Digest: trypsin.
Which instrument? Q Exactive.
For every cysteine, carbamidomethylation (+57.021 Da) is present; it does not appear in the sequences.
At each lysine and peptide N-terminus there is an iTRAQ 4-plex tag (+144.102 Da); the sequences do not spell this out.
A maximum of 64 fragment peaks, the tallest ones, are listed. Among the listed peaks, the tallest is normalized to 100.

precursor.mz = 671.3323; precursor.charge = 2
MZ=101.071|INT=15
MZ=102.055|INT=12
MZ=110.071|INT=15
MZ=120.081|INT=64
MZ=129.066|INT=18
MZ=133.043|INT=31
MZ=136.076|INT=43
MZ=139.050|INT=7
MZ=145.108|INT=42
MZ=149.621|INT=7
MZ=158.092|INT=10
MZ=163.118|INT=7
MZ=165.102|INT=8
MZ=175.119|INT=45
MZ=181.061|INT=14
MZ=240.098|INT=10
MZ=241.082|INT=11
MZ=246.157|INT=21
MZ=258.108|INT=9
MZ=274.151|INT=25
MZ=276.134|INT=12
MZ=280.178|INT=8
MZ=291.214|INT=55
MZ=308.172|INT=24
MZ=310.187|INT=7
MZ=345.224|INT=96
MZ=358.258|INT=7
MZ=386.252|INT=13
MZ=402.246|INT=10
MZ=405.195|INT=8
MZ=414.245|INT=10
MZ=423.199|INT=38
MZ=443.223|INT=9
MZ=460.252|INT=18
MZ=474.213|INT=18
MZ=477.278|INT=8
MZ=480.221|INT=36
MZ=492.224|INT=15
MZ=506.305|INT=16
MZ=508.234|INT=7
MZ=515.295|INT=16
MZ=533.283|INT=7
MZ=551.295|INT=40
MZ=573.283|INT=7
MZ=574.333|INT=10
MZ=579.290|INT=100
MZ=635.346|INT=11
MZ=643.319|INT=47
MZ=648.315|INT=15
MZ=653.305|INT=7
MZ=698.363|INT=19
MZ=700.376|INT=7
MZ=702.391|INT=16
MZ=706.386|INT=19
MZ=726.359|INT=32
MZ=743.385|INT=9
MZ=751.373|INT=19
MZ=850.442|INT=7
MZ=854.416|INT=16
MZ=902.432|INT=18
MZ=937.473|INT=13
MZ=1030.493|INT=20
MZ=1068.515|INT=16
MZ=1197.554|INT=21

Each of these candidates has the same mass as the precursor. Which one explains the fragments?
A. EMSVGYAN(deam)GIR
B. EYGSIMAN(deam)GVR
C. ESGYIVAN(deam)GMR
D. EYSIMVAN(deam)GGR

A: EMSVGYAN(deam)GIR. b and y ion matches: 11 for A, 4 for B, 4 for C and 3 for D.

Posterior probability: 99%
Fragment annotation:
175.119  y1
345.224  y3
460.252  y4
751.373  y7
850.442  y8
937.473  y9
1068.515  y10
274.151  b1
405.195  b2
492.224  b3
648.315  b5
158.092  y1-NH3
443.223  y4-NH3
474.213  b3-H2O
573.283  b4-H2O
246.157  a1
102.055  E immonium
136.076  Y immonium
145.108  whole tag